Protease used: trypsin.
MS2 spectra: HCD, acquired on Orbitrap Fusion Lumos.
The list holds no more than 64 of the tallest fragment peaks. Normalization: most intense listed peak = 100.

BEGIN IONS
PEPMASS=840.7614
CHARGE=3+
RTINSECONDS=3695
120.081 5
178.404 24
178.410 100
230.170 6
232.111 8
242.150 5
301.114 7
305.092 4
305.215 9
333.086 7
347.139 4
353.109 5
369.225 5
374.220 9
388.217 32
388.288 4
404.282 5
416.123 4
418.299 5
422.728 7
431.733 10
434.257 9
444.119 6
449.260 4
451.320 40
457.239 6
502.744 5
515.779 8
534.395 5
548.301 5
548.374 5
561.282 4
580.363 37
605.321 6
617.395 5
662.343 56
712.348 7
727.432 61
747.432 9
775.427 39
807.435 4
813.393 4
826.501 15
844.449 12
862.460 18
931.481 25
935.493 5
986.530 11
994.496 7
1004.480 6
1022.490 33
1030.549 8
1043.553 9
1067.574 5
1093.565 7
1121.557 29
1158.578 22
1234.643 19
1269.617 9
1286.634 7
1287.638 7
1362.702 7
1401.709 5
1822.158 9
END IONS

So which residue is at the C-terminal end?
K = lysine.

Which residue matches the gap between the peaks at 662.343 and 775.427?
With a residue mass of 113.084, leucine or isoleucine (L/I) matches the gap of 113.084.

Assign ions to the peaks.
120.081 -> imm. F, 242.150 -> int(LQ), 301.114 -> int(QDG), 305.215 -> intact tag, 333.086 -> int(DGC(cam)), 347.139 -> int(SC(cam)V), 434.257 -> b1, 451.320 -> y1, 548.301 -> b3, 580.363 -> y2, 605.321 -> b4, 662.343 -> b5, 727.432 -> y3, 747.432 -> a6, 775.427 -> b6, 826.501 -> y4, 844.449 -> b7-18, 862.460 -> b7, 986.530 -> y5, 994.496 -> a8, 1004.480 -> b8-18, 1022.490 -> b8, 1043.553 -> y6, 1093.565 -> a9, 1121.557 -> b9, 1158.578 -> y7, 1234.643 -> b10, 1269.617 -> y8-17, 1286.634 -> y8, 1287.638 -> y8 isotope, 1362.702 -> b11

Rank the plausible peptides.
(tmtpro)-EGGGGISC(cam)VLQDGC(cam)VFEK(tmtpro)
P(correct): 99%

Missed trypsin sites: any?
No.

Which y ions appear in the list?
y1, y2, y3, y4, y5, y6, y7 and y8.

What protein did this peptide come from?
Oxygen-dependent coproporphyrinogen-III oxidase, mitochondrial (CPOX, P36551), residues 185 to 202.